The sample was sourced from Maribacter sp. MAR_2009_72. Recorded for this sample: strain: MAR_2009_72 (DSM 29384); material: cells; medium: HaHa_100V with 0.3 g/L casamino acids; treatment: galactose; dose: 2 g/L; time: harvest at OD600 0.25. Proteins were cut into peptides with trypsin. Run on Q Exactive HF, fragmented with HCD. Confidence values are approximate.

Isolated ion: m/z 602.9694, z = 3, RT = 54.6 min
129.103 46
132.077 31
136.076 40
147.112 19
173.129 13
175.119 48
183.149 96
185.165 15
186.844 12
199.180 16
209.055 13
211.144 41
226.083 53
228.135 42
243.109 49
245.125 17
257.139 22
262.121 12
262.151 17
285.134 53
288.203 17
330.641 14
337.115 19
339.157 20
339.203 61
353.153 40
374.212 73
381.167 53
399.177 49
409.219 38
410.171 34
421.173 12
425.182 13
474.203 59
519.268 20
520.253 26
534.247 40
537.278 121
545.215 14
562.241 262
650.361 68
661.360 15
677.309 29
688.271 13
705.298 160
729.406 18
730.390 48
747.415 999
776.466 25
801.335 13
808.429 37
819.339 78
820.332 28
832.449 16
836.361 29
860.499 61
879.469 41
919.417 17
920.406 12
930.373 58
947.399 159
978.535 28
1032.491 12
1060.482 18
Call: HFNYE(+14.02)NQLPIQFSR [90%]
PTMs: methylation on E5
Calculated monoisotopic mass: 1805.8849 Da
Mass error: +0.8 ppm
Share of listed intensity explained: 83%
Bonds covered: 12 of 13
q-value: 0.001
Ions assigned: {"175.119": "y(1) +R", "262.151": "y(2) +S", "409.219": "y(3) +F", "537.278": "y(4) +Q", "650.361": "y(5) +I", "747.415": "y(6) +P", "374.212": "y(6)++", "860.499": "y(7) +L", "285.134": "b(2) +HF", "399.177": "b(3) +N", "562.241": "b(4) +Y", "705.298": "b(5) +E(+14.02)", "353.153": "b(5)++", "819.339": "b(6) +N", "410.171": "b(6)++", "947.399": "b(7) +Q", "474.203": "b(7)++", "1060.482": "b(8) +L", "245.125": "y(2)-NH3", "519.268": "y(4)-H2O", "520.253": "y(4)-NH3", "729.406": "y(6)-H2O", "730.390": "y(6)-NH3", "381.167": "b(3)-H2O", "545.215": "b(4)-NH3", "688.271": "b(5)-NH3", "801.335": "b(6)-H2O", "930.373": "b(7)-NH3", "257.139": "a(2)", "534.247": "a(4)", "1032.491": "a(8)", "183.149": "LP-CO internal", "211.144": "LP internal", "243.109": "NQ internal", "262.121": "FN internal", "339.203": "QLP internal", "421.173": "NYE(+14.02) internal", "425.182": "FNY internal", "136.076": "imm Y"}